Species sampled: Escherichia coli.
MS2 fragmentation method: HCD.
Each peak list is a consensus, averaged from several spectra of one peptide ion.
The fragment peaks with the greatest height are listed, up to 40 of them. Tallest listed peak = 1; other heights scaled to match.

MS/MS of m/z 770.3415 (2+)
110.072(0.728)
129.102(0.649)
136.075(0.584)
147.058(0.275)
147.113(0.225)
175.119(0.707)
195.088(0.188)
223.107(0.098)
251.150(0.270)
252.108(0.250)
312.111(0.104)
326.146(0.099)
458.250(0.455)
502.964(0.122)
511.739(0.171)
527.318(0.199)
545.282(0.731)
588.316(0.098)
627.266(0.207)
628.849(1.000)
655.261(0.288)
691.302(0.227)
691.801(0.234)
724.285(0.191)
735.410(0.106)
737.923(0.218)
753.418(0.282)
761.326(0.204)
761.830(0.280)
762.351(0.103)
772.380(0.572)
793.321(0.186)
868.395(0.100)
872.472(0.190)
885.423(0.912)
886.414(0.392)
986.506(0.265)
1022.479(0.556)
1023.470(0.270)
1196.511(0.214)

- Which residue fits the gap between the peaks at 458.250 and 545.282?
  The separation is 87.032, consistent with serine (S) at residue mass 87.032.

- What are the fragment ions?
  y_1 +R = 175.119, y_3 +PW = 458.250, y_4 +S = 545.282, y_7 +NPE = 885.423, y_8 +H = 1022.479, y_8 2+ = 511.739, y_12 2+ = 691.302, b_7 = 655.261, y_7-NH3 = 868.395, b_5-H2O = 326.146, a_7 = 627.266, parent-NH3 2+ = 761.830, internal HN = 252.108, internal C[Propionamide]H = 312.111, H immonium = 110.072, y_12 2+ isotope = 691.801, y_7 isotope = 886.414, y_8 isotope = 1023.470

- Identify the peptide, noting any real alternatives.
  GTGGAC[Propionamide]HNPESPWR
Assignment confidence: almost certain

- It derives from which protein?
  Maltodextrin glucosidase (malZ, P21517), residues 265 to 278.

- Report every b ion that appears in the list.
  b7.

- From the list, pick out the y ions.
  y1, y3, y4, y7, y8 and y12.